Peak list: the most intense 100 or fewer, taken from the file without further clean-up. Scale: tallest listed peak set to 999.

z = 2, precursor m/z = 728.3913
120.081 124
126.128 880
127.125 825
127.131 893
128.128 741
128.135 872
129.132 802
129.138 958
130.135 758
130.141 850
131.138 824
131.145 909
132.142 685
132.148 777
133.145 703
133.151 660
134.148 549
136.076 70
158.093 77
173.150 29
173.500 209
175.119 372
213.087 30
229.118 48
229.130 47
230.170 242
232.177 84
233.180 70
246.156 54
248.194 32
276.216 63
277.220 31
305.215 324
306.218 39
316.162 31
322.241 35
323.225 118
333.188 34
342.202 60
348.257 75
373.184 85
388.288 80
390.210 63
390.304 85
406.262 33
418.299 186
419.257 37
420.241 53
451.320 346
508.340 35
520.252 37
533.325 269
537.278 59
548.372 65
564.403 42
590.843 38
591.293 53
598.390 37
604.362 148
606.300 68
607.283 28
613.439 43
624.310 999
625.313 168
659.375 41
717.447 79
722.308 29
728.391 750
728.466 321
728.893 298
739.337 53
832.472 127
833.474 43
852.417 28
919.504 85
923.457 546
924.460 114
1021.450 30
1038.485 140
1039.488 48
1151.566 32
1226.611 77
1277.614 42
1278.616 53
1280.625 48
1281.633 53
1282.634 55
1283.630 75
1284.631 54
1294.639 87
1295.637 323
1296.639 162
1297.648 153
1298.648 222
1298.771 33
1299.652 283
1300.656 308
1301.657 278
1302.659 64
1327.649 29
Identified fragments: 175.12 y1 +R, 246.16 y2 +A, 333.19 y3 +S, 390.21 y4 +G, 537.28 y5 +F, 624.31 y6 +S, 739.34 y7 +D, 852.42 y8 +L, 923.46 y9 +A, 1038.49 y10 +D, 418.30 b1 +(+304.21)-L, 533.33 b2 +D, 604.36 b3 +A, 717.45 b4 +L, 832.47 b5 +D, 919.50 b6 +S, 158.09 y1-NH3, 229.13 y2-NH3, 316.16 y3-NH3, 373.18 y4-NH3, 520.25 y5-NH3, 606.30 y6-H2O, 607.28 y6-NH3, 722.31 y7-NH3, 1021.45 y10-NH3, 390.30 a1, 728.39 parent²⁺, 229.12 internal-LD, 120.08 immonium F, 305.22 whole tag, 126.13 tag reporter, 127.13 tag reporter, 127.13 tag reporter, 128.13 tag reporter, 128.14 tag reporter, 129.13 tag reporter, 129.14 tag reporter, 130.14 tag reporter, 130.14 tag reporter, 131.14 tag reporter, 131.15 tag reporter, 132.14 tag reporter, 132.15 tag reporter, 133.15 tag reporter, 133.15 tag reporter, 134.15 tag reporter, 306.22 whole tag M+1, 625.31 y6 M+1, 728.89 parent²⁺ M+1, 833.47 b5 M+1, 924.46 y9 M+1, 1039.49 y10 M+1
Suggested sequence: (+304.21)-LDALDSFGSAR (very high)
Mods: a TMTpro tag on the N-terminus | Molecular formula: C57[13C]7H103N15[15N]2O21 | Monoisotopic mass: 1454.7690 Da | Error: -0.7 ppm | Bonds covered: 10 of 10 | Observed mass: 1454.768 Da

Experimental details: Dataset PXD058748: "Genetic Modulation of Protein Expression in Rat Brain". Taxon: Rattus norvegicus. The sample: material: whole brain. Digestion was done with trypsin. Tandem mass spectra were obtained on Orbitrap Fusion by means of HCD fragmentation.